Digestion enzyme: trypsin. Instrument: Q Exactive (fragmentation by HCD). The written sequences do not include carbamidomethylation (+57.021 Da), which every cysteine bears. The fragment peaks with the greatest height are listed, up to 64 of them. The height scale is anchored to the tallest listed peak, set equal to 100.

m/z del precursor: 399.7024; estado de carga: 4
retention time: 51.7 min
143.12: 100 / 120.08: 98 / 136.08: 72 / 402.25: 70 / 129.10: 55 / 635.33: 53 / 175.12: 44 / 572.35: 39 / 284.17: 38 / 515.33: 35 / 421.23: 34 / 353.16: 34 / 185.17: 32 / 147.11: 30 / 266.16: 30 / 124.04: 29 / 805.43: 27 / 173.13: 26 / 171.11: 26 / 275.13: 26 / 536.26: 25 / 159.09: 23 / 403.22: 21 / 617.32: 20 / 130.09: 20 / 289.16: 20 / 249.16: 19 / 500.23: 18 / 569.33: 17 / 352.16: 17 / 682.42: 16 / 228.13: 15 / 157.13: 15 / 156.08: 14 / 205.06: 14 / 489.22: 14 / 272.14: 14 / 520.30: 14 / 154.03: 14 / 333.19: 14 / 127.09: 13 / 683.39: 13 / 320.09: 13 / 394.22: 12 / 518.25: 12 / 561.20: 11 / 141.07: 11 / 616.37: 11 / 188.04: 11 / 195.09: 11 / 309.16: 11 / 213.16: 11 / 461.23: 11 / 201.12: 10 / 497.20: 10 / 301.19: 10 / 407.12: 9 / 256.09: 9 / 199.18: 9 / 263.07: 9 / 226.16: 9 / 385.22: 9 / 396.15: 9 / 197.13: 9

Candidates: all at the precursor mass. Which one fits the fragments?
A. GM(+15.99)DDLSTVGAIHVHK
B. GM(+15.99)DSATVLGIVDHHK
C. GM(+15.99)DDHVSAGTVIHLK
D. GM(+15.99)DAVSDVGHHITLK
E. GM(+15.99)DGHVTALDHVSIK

GM(+15.99)DSATVLGIVDHHK, choice B. Matches among the b and y ions: 5 for A, 10 for B, 3 for C, 3 for D and 3 for E.

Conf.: almost certain, 99%
Matched peaks: 129.10 -> y(1)-H2O, 635.33 -> y(5), 284.17 -> y(2), 421.23 -> y(3), 147.11 -> y(1), 266.16 -> y(2)-H2O, 805.43 -> y(7), 536.26 -> y(4), 403.22 -> y(7)^2, 617.32 -> y(5)-H2O, 130.09 -> y(1)-NH3, 352.16 -> internal VDH, 205.06 -> b(2), 489.22 -> internal VDHH, 320.09 -> b(3), 394.22 -> y(7)-H2O^2, 518.25 -> y(4)-H2O, 561.20 -> b(6)-H2O, 141.07 -> b(2)-CH4SO, 309.16 -> y(5)-H2O^2, 407.12 -> b(4), 256.09 -> b(3)-CH4SO